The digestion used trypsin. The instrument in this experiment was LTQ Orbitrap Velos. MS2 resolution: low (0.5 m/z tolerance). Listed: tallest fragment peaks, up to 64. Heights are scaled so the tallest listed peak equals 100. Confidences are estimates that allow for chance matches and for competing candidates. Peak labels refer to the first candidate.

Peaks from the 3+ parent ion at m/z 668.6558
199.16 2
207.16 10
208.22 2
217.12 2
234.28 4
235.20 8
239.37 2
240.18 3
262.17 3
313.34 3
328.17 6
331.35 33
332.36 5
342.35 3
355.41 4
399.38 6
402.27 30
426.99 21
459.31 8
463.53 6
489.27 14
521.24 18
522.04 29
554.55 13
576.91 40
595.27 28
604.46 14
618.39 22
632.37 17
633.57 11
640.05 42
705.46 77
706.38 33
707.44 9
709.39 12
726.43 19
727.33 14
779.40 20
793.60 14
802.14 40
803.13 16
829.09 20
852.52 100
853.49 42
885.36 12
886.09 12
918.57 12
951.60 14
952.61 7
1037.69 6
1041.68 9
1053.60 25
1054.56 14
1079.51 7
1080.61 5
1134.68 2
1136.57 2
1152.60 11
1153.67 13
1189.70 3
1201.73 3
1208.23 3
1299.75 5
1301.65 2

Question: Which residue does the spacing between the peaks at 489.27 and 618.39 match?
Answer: For a gap of 129.12, the match is glutamate (E), with residue mass 129.04.

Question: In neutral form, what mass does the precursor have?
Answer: 2002.946 Da, where the mass equals 3 times (m/z − 1.00728).

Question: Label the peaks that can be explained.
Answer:
234.28,y2
331.35,y3
402.27,y4
489.27,y5
618.39,y6
705.46,y7
852.52,y8
426.99,y8^2+
951.60,y9
1079.51,y10
604.46,y11^2+
640.05,y12^2+
235.20,b2
726.43,b6
399.38,b7^2+
1053.60,b9
1152.60,b10
576.91,b10^2+
1299.75,b11
802.14,b14^2+
313.34,y3-18
1189.70,y11-18
709.39,b6-17
1134.68,b10-18
207.16,a2
595.27,b5 or y11-18^2+
706.38,y7 isotope
853.49,y8 isotope
952.61,y9 isotope
1054.56,b9 isotope
1080.61,y10 isotope

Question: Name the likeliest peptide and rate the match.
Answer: SFVNFMAQQVFSESAPSK, probability 0.99

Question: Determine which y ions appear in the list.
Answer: y2, y3, y4, y5, y6, y7, y8, y9, y10, y11 and y12.

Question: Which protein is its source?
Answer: Acrosomal protein KIAA1210 (Kiaa1210, E9Q0C6), residues 1237 to 1254.

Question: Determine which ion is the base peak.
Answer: mz=852.52; ion=y8; description=the last 8 residues (FSESAPSK), charge 1+